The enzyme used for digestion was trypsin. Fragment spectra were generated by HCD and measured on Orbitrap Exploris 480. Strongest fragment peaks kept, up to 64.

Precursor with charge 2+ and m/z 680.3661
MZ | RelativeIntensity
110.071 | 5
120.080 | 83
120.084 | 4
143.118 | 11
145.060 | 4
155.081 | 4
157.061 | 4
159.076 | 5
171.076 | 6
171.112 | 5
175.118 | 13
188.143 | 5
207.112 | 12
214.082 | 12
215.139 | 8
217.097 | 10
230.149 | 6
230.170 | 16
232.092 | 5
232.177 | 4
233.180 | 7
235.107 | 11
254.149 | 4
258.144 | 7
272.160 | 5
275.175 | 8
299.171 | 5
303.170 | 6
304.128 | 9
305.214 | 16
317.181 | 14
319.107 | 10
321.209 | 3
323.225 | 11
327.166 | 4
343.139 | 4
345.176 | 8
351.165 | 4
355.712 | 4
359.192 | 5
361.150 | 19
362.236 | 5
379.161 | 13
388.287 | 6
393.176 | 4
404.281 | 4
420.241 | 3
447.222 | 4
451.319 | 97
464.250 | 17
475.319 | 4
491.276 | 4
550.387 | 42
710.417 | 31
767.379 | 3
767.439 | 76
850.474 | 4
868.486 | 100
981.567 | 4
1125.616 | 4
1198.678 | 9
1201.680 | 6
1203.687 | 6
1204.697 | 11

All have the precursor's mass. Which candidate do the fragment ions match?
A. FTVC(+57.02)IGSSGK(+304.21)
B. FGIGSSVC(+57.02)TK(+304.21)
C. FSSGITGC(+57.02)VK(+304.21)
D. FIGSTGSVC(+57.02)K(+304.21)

It is C, FSSGITGC(+57.02)VK(+304.21). Compare the matched b and y ions: 1 for A, 1 for B, 9 for C and 2 for D.

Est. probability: 99%
Peak labels: F immonium = 120.080, internal-GI-CO = 143.118, internal-SG = 145.060, internal-TG = 159.076, internal-GI = 171.112, a(2) = 207.112, internal-SSG-H2O = 214.082, internal-IT = 215.139, b(2)-H2O = 217.097, internal-SSG = 232.092, b(2) = 235.107, internal-GIT-H2O = 254.149, internal-SGI = 258.144, internal-GIT = 272.160, b(3)-H2O = 304.128, tag ion = 305.214, internal-TGC(+57.02) = 319.107, internal-SSGI = 345.176, a(4) = 351.165, internal-SGIT = 359.192, b(4)-H2O = 361.150, b(4) = 379.161, y(1) = 451.319, y(2) = 550.387, y(3) = 710.417, y(4) = 767.439, y(5)-H2O = 850.474, y(5) = 868.486, y(6) = 981.567, y(8) = 1125.616